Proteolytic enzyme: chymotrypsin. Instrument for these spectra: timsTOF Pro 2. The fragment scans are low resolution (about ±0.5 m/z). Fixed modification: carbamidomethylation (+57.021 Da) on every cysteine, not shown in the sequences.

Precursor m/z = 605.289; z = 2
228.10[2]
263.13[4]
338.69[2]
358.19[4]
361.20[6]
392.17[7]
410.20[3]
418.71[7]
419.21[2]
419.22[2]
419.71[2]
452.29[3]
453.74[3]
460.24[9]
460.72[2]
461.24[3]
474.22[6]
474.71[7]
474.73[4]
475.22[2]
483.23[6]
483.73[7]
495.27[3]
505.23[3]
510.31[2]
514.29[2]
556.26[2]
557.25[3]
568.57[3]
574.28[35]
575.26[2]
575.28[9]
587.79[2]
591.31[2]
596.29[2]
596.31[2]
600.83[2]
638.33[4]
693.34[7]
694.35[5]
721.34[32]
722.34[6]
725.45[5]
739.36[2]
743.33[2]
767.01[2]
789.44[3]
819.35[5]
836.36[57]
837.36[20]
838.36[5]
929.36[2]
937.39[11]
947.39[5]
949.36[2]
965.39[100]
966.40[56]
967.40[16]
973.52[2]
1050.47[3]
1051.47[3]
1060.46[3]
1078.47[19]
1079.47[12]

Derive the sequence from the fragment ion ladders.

Taking the precursor at m/z 605.289 with its charge of 2+, we get a neutral mass of 1208.563 Da.

b ladder, read from the N-terminal end, beginning with a proton (1.007):
b? 460.24: +459.23 = a gap that this step does not resolve
b? 574.28: +114.04 = N
b? 721.34: +147.06 = F
b? 836.36: +115.02 = D
b? 965.39: +129.03 = E
b? 1078.47: +113.08 = L/I
MH+ less water exceeds the last b ion by 113.09, corresponding to L/I

These steps get as far as (459.23 Da)NFDELL, leaving the gaps open. Read L as L or I.

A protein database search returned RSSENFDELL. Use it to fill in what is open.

459.23 Da is RSSE, whose residues add up to 459.208.
The peptide's calculated mass is 1208.567 Da.

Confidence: 0.99
Ions assigned: {"b4": 460.24, "b5-H2O": 556.26, "b5-NH3": 557.25, "b5": 574.28, "b5 M+1": 575.26, "precursor-H2O++": 596.29, "a6": 693.34, "b6": 721.34, "b6 M+1": 722.34, "b7-NH3": 819.35, "b7": 836.36, "b7 M+1": 837.36, "a8": 937.39, "b8-H2O": 947.39, "b8": 965.39, "y8": 966.40, "y8 M+1": 967.40, "a9": 1050.47, "b9-H2O": 1060.46, "b9": 1078.47, "b9 M+1": 1079.47}